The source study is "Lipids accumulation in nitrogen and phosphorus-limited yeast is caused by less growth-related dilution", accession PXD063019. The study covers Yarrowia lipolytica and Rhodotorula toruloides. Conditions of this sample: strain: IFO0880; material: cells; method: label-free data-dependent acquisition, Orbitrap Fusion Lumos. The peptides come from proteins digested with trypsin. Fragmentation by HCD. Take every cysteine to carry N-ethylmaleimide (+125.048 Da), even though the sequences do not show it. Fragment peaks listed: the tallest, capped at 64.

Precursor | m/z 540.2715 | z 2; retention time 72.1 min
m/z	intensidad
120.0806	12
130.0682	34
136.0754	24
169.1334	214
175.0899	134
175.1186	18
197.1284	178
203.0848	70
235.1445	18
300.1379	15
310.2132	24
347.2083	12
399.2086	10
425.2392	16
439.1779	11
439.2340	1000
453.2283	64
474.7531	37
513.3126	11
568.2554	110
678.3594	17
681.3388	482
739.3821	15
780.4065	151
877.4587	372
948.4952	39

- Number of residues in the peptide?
  Length: 9 residues.

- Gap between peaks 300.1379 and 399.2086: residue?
  The peaks are 99.0707 apart, matching valine (V) with residue mass 99.0684.

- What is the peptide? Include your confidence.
  MAPVIDFMR (almost certain, 99%)

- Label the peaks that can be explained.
  y1+ +R (175.1186); y3+ +FM (453.2283); y4+ +D (568.2554); y5+ +I (681.3388); y6+ +V (780.4065); y7+ +P (877.4587); y7++ (439.2340); y8+ +A (948.4952); y8++ (474.7531); b2+ +MA (203.0848); b3+ +P (300.1379); b4+ +V (399.2086); a2+ (175.0899); PV-CO internal (169.1334); PV internal (197.1284); PVI internal (310.2132); PVID internal (425.2392); imm F (120.0806)